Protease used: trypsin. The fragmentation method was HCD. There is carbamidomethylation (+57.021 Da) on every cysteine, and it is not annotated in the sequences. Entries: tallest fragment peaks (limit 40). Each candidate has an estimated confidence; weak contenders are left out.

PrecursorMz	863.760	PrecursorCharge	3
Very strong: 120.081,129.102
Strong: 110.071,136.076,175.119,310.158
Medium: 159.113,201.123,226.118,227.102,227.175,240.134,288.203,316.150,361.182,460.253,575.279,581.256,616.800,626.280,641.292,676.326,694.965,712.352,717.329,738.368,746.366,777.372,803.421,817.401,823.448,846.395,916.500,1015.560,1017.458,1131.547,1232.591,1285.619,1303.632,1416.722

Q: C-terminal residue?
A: Arginine, R.

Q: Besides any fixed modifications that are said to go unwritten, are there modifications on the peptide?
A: Yes. Modification entry: biotinylation on K15.

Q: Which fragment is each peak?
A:
159.113 → a(2)
175.119 → y(1)
316.150 → b(3)
361.182 → y(3)
460.253 → y(4)
575.279 → y(5)
616.800 → y(9)++
676.326 → y(6)
777.372 → y(7)
1131.547 → y(8)
1232.591 → y(9)
1285.619 → y(10)-H2O
1303.632 → y(10)
1416.722 → y(11)

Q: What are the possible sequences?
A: SVEVQGETETIIATK[+226.0776]TTDVEGR (prob. 90%)

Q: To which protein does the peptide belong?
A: General vesicular transport factor p115 (USO1, O60763), residues 828 to 849.